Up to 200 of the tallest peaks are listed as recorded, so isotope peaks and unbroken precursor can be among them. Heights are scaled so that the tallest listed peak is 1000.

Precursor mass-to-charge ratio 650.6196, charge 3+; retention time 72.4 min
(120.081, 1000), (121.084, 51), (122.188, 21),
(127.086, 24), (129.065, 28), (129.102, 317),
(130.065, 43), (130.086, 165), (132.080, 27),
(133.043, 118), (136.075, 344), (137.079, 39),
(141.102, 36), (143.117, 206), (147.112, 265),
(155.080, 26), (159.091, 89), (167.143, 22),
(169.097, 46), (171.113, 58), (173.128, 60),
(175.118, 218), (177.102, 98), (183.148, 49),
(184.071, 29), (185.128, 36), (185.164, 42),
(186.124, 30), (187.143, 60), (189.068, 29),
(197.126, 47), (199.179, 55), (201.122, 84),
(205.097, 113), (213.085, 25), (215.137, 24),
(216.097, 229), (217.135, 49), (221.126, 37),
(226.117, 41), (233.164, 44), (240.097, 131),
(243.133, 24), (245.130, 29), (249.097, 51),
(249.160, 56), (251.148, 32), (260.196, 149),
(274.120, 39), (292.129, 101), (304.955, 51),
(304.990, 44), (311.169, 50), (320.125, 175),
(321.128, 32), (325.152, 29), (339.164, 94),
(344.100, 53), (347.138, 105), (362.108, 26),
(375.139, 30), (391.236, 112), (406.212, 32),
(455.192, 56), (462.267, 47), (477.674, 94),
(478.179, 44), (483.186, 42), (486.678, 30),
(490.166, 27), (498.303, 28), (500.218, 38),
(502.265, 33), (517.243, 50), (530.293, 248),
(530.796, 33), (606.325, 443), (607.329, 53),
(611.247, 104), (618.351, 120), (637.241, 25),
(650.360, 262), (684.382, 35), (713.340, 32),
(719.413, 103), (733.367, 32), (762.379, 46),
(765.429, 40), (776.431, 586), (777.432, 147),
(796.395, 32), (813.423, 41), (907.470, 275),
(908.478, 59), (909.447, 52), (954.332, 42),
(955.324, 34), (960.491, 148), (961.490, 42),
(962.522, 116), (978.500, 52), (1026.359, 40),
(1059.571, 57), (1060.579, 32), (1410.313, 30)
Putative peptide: FGDYQC(+57.02)NSAMGISQMLK - 99%
Modified residues: carbamidomethylation on C6; Formula: C82H128N22O27S3; Mass error: -5.7 ppm; Bonds covered: 12 of 16; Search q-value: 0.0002; Protein: Arginine--tRNA ligase, cytoplasmic (Rars1, Q9D0I9); Protein positions: 110-126; Organism: Mus musculus
Peaks accounted for: F immonium (120.081) | F immonium M+1 (121.084) | y1-H2O (129.102) | y1-NH3 (130.086) | C(cam) immonium (133.043) | Y immonium (136.075) | Y immonium M+1 (137.079) | GI-CO internal (143.117) | y1 (147.112) | GI internal (171.113) | IS-CO internal (173.128) | a2 (177.102) | MG internal (189.068) | IS internal (201.122) | b2 (205.097) | SQ internal (216.097) | ML-CO internal (217.135) | ML internal (245.130) | y2 (260.196) | a3 (292.129) | b3 (320.125) | b3 M+1 (321.128) | SQM internal (347.138) | y3 (391.236) | a4 (455.192) | b4 (483.186) | y4-NH3 (502.265) | y5 (606.325) | y5 M+1 (607.329) | b5 (611.247) | y6 (719.413) | y7 (776.431) | y7 M+1 (777.432) | y8 (907.470) | y8 M+1 (908.478) | b8-H2O (954.332) | y9-H2O (960.491) | y9-H2O M+1 (961.490) | y9 (978.500) | b9-NH3 (1026.359)

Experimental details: Species sampled: Mus musculus. For digestion, trypsin was used. Fragment spectra were generated by HCD and measured on Q Exactive HF.